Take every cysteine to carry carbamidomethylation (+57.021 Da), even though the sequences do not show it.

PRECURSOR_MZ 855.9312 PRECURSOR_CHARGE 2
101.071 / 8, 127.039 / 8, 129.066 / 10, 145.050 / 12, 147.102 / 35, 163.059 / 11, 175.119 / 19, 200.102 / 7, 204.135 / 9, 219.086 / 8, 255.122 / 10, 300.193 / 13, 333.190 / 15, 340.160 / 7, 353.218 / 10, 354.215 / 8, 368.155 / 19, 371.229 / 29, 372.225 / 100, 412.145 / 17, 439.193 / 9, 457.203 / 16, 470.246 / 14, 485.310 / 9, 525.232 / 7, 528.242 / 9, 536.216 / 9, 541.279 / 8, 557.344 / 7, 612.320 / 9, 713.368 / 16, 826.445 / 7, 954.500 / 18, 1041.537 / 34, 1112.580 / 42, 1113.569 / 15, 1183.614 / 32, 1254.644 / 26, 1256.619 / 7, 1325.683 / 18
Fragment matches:
175.119 → y1 +R
470.246 → y4 +SHA
541.279 → y5 +A
612.320 → y6 +A
713.368 → y7 +T
826.445 → y8 +L
954.500 → y9 +Q
1041.537 → y10 +S
1112.580 → y11 +A
1183.614 → y12 +A
1254.644 → y13 +A
1325.683 → y14 +A
129.066 → b2 +GA
457.203 → b6
528.242 → b7 +A
368.155 → b5-18
439.193 → b6-18
101.071 → a2
200.102 → int. GAA
Possible identities:
#1 GAEGAAAAASQLTAASHAR [secure]
Molecular formula: C69H115N25O26 | Matched intensity: 48% | Bonds covered: 13 of 18

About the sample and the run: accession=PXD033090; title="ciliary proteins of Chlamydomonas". The sample analysed here came from Chlamydomonas reinhardtii. Sample conditions: strain: 21gr (CC-1690, mt+); genotype: wild type; material: cilia. Cleaved with trypsin. Instrument: Q Exactive HF (fragmentation by HCD).